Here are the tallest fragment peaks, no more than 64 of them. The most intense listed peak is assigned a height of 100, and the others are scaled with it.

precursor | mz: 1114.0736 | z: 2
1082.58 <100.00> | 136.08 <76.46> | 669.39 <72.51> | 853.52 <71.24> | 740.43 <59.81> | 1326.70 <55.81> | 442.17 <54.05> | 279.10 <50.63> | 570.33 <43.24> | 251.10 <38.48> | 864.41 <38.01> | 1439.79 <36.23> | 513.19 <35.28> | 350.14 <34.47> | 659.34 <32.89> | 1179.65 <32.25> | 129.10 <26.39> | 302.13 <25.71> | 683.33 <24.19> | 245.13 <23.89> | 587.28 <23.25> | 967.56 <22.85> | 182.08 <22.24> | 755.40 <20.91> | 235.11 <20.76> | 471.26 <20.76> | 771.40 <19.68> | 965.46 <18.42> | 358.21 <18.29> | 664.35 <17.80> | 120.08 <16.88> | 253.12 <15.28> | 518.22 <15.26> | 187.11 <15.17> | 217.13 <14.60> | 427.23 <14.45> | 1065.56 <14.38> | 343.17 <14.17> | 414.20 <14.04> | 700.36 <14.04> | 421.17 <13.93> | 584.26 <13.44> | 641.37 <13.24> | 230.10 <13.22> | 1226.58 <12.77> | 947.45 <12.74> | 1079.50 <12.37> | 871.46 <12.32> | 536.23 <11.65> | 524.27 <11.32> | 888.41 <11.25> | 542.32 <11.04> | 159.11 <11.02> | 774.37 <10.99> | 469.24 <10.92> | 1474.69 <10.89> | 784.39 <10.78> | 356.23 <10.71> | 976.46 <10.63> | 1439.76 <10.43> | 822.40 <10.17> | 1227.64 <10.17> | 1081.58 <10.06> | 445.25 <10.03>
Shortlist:
#1 KNIDVVAINDPFISVDYAAY, 99%
Elemental formula: C103H155N23O32 | Intensity explained: 62% | Bond coverage: 13 of 19 | Specificity: one end was not made by the enzyme | Order not fixed by the main ion series: K1-I3, S14-A18
What each peak is: y1 = 182.08 | y2 = 253.12 | b3 = 356.23 | b4 = 471.26 | b5 = 570.33 | b6 = 669.39 | b7 = 740.43 | b8 = 853.52 | b9 = 967.56 | b10 = 1082.58 | b11 = 1179.65 | b12 = 1326.70 | b13 = 1439.79 | y2-H2O = 235.11 | b10-NH3 = 1065.56 | b14-NH3^2+ = 755.40 | int PF-CO = 217.13 | int PF = 245.13 | int DY-CO = 251.10 | int DY = 279.10 | int SVD = 302.13 | int NID = 343.17 | int DYA = 350.14 | int AIND = 414.20 | int PFIS = 445.25 | int PFISVD = 659.34 | Imm-F = 120.08 | Imm-Y = 136.08

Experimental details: Proteolysis: trypsin.